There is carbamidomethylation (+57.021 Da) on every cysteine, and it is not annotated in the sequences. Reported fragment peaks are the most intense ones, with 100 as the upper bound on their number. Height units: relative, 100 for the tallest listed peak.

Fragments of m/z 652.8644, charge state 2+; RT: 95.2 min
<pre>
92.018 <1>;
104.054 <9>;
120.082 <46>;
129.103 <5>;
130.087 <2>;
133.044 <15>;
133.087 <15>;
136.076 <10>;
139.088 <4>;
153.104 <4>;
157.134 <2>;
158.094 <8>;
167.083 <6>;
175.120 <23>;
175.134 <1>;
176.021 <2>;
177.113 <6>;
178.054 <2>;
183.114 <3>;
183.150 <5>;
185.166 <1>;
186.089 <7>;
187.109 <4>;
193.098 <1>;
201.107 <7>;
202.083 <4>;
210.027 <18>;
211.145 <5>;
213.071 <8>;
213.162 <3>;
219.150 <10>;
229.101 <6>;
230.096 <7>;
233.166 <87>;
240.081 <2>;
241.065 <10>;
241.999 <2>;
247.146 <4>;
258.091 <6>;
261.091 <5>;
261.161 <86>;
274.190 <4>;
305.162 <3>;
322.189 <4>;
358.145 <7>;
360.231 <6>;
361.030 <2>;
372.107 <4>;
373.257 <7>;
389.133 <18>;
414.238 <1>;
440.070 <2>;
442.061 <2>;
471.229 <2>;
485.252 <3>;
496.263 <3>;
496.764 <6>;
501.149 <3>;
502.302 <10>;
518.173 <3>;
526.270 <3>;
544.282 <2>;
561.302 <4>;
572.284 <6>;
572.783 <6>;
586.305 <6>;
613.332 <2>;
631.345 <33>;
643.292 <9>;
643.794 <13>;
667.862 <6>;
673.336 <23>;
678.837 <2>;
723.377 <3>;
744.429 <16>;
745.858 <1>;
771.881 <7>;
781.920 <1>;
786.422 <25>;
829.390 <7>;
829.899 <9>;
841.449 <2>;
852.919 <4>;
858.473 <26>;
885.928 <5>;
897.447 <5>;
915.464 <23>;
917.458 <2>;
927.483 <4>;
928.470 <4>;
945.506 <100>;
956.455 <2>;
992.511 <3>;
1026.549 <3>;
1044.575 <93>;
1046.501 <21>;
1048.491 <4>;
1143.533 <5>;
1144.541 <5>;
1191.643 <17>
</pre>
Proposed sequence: IFVSNIEEVVR, probability 99%
Modified residues: none
Formula: C59H97N15O18
Monoisotopic mass: 1303.7136 Da
Precursor mass error: +0.5 ppm
Cleavages seen: 10 of 10
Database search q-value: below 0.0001
Peak annotations:
ion	m/z
y8	945.506
y9	1044.575
a2	233.166
b2	261.161
F immonium	120.082
y5	631.345
y7	858.473
y1	175.120
y10	1191.643
y6	744.429
internal FV-CO	219.150
y4	502.302
y1-NH3	158.094
y3	373.257
b3	360.231
internal FV	247.146
y2	274.190
internal SN	202.083
b5	561.302
internal VS	187.109
y5-H2O	613.332
y7-NH3	841.449
b5-NH3	544.282
internal VSNI	414.238
Further peaks fit a co-eluting peptide: CPMELSTYFR, charge 2, m/z 652.29; its peaks: b2 258.091, y2 322.189, b3 389.133, y3 485.252, b4 518.173, y4 586.305, y5 673.336, y6 786.422, y7 915.464, y8 1046.501

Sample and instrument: Peptides were produced with trypsin as the protease. For these measurements the instrument was Q Exactive.